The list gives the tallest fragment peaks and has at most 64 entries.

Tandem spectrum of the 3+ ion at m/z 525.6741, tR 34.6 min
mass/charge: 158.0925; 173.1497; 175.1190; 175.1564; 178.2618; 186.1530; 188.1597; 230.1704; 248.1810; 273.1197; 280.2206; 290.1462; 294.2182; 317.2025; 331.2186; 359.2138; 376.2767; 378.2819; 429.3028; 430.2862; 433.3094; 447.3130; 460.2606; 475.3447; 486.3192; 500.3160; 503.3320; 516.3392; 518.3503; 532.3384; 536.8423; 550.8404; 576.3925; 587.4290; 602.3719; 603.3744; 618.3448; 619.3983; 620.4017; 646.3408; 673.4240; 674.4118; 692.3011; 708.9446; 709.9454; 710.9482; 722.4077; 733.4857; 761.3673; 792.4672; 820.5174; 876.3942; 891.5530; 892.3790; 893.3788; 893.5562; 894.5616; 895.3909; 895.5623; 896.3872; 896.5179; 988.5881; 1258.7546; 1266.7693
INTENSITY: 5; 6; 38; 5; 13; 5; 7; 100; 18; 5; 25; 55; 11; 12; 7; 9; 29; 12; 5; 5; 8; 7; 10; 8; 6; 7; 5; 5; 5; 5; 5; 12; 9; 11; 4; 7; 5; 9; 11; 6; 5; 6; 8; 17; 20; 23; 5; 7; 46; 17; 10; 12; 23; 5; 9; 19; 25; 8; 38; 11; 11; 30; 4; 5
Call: (tmt)-K(tmt)PVSETVK(tmt), probability 99%
Modifications: a TMT 6/10/11-plex tag on the N-terminus, a TMT 6/10/11-plex tag on K1 and a TMT 6/10/11-plex tag on K8 | Elemental formula: C63[13C]12H130N13[15N]3O19 | Calculated monoisotopic mass: 1574.0012 Da | Precursor mass error: -0.4 ppm | Share of listed intensity explained: 27% | Bond coverage: 5 of 7 | Observed mass: 1574.000 Da
Fragment assignments: {"376.28": "y(1)+", "475.34": "y(2)+", "576.39": "y(3)+", "792.47": "y(5)+", "988.59": "y(7)+", "587.43": "b(1)+", "294.22": "b(1)++", "500.32": "b(5)++", "550.84": "b(6)++", "230.17": "intact tag"}

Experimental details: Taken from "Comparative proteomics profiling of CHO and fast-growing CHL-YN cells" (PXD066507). Sample from Cricetulus griseus. The digestion used trypsin. For these measurements the instrument was Orbitrap Fusion Lumos and fragmentation was done by HCD.